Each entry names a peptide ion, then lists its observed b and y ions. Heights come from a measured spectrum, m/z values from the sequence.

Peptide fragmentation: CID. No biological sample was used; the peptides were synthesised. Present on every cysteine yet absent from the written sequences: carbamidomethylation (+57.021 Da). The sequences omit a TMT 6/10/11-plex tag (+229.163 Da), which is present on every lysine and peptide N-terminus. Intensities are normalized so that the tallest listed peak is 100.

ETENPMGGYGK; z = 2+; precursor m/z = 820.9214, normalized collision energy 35
359.213	16	b1
376.276	12	y1
433.297	18	y2
460.260	12	b2
469.752	1	y7++
589.303	46	b3
591.295	1	y9++
596.361	10	y3
653.382	22	y4
703.346	79	b4
710.403	40	y5
800.399	14	b5
841.444	9	y6
931.439	18	b6
938.497	100	y7
988.461	14	b7
1045.482	11	b8
1052.540	47	y8
1181.582	12	y9
1208.546	13	b9
1265.567	11	b10
1282.630	23	y10

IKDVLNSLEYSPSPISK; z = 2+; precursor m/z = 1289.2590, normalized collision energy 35
376.276	7	y1
463.308	24	y2
576.392	2	y3
673.445	52	y4
700.512	14	b2
718.895	1	y11++
735.950	7	b9++
760.477	10	y5
815.539	76	b3
817.482	5	b10++
832.459	2	y13++
857.529	100	y6
860.998	8	b11++
909.524	2	b12++
914.608	25	b4
939.507	2	y15++
944.561	77	y7
953.040	5	b13++
1001.567	3	b14++
1027.692	28	b5
1058.109	6	b15++
1101.625	7	b16++
1107.625	60	y8
1118.135	36	y16++
1141.734	35	b6
1228.767	17	b7
1236.667	37	y9
1341.851	28	b8
1349.751	12	y10
1436.783	31	y11
1470.893	83	b9
1550.826	28	y12
1633.957	77	b10
1663.910	20	y13
1720.989	77	b11
1762.979	54	y14
1818.041	2	b12
1878.006	16	y15
1905.073	35	b13

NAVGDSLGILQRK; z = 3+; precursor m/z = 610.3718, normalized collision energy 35
266.692	1	y2++
330.721	1	y3++
344.213	5	b1
376.276	14	y1
415.250	7	b2
443.805	3	y5++
472.316	6	y6++
514.319	10	b3
532.377	4	y2
571.340	8	b4
572.374	100	y8++
629.888	2	y9++
658.398	13	y10++
660.435	1	y3
686.367	37	b5
707.933	11	y11++
727.420	6	b12++
743.451	11	y12++
773.399	5	b6
886.483	3	b7
943.505	10	b8
1056.709	4	y7
1143.741	1	y8

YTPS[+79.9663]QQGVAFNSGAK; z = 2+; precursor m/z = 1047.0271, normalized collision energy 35
376.276	19	y1
393.234	12	b1
447.313	3	y2
494.281	45	b2
504.334	7	y3
591.334	10	b3
604.335	1	y10++
668.365	2	y11++
705.409	13	y5
751.864	5	y12++
758.332	4	b4
800.390	6	y13++
850.914	4	y14++
852.478	22	y6
886.391	4	b5
923.515	35	y7
1014.450	100	b6
1022.583	22	y8
1071.471	3	b7
1079.605	25	y9
1170.539	10	b8
1207.663	15	y10
1241.577	8	b9
1335.722	24	y11
1388.645	7	b10
1502.688	35	b11
1599.773	21	y13
1700.821	4	y14
1717.778	6	b14

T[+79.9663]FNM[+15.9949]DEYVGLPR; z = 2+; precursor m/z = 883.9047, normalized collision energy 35
272.172	8	y2
385.256	3	y3
411.184	20	b1
442.277	22	y4
541.346	13	y5
558.253	3	b2
672.296	12	b3
678.816	1	y11++
704.409	32	y6
819.331	26	b4
833.452	100	y7
934.358	36	b5
948.479	16	y8
1063.401	13	b6
1095.514	8	y9
1209.557	16	y10
1226.464	8	b7
1325.532	10	b8
1356.625	35	y11
1382.554	4	b9
1495.638	18	b10
1592.691	2	b11

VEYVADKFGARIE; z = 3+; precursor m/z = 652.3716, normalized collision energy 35
261.145	1	y2
329.239	10	b1
417.246	1	y3
458.281	21	b2
488.283	4	y4
525.319	100	y7++
545.304	9	y5
582.832	12	y8++
618.351	6	y9++
621.345	24	b3
632.371	36	b7++
667.885	3	y10++
692.373	15	y6
705.905	22	b8++
720.413	15	b4
734.416	19	b9++
749.417	37	y11++
769.935	15	b10++
791.450	9	b5
813.938	40	y12++
906.477	78	b6
1049.630	4	y7
1235.695	1	y9

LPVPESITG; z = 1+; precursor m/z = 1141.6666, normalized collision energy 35
343.254	25	b1
377.203	1	y4
440.307	17	b2
506.246	2	y5
539.375	100	b3
603.298	95	y6
636.428	3	b4
702.367	3	y7
765.471	51	b5
799.420	93	y8
852.503	57	b6
965.587	88	b7
1066.635	77	b8

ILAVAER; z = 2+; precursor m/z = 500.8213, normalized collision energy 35
175.119	53	y1
304.162	2	y2
329.698	1	y6++
343.254	43	b1
375.199	5	y3
456.338	34	b2
474.267	10	y4
527.375	36	b3
545.304	25	y5
626.444	73	b4
658.388	75	y6
697.481	59	b5
826.524	100	b6

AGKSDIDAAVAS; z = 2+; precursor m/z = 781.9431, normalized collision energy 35
301.207	2	b1
515.818	3	b6++
573.332	67	b7++
608.851	19	b8++
644.369	83	b9++
646.341	2	y7
693.903	100	b10++
715.487	2	b3
729.422	70	b11++
761.368	3	y8
917.546	4	b5
1030.630	2	b6
1145.657	1	b7
1287.731	1	b9

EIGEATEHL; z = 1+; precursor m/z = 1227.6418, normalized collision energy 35
359.213	2	b1
472.297	5	b2
529.318	6	b3
570.288	2	y5
658.361	33	b4
699.331	2	y6
729.398	27	b5
756.352	12	y7
830.446	26	b6
869.436	21	y8
959.488	100	b7
1096.547	94	b8

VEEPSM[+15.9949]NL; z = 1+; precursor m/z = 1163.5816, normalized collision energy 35
329.239	2	b1
458.281	27	b2
577.265	20	y5
587.324	100	b3
684.377	3	b4
706.308	2	y6
771.409	15	b5
835.350	4	y7
918.444	15	b6
1032.487	38	b7

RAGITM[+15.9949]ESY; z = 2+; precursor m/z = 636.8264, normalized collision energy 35
182.081	3	y1
269.113	12	y2
314.211	3	b4++
364.734	8	b5++
386.271	10	b1
398.156	3	y3
438.252	10	b6++
457.308	9	b2
502.773	82	b7++
514.330	68	b3
545.191	5	y4
546.289	100	b8++
646.239	1	y5
728.462	8	b5
816.344	1	y7
875.497	5	b6
887.382	4	y8
1004.540	7	b7
1091.572	3	b8

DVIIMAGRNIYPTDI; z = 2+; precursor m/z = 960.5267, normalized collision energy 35
345.197	8	b1
444.266	10	b2
445.229	11	y4
524.775	2	y9++
543.321	4	b8++
557.350	16	b3
600.342	10	b9++
608.293	5	y5
625.814	1	y11++
656.884	11	b10++
670.434	12	b4
682.356	3	y12++
721.377	1	y6
738.416	32	b11++
786.942	8	b12++
801.474	9	b5
835.420	2	y7
837.466	15	b13++
872.511	10	b6
894.979	100	b14++
929.533	7	b7
991.521	1	y8
1048.542	6	y9
1085.634	2	b8
1119.579	8	y10
1199.677	1	b9
1250.620	10	y11
1312.761	10	b10
1363.704	8	y12
1475.824	26	b11
1476.788	19	y13
1575.856	3	y14

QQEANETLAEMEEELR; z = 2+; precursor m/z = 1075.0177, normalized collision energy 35
358.229	36	b1
417.246	17	y3
486.287	39	b2
546.288	36	y4
615.330	81	b3
675.331	14	y5
686.367	47	b4
732.338	22	y12++
767.856	3	y13++
800.410	47	b5
806.371	100	y6
832.378	6	y14++
896.407	8	y15++
929.453	81	b6
935.414	44	y7
1006.451	89	y8
1030.500	100	b7
1119.535	53	y9
1143.584	69	b8
1214.621	64	b9
1220.583	97	y10
1343.664	89	b10
1349.625	36	y11
1463.668	47	y12
1474.704	22	b11
1534.705	83	y13
1603.747	31	b12
1663.748	31	y14
1732.790	22	b13
1791.807	25	y15
1861.832	28	b14
1974.916	22	b15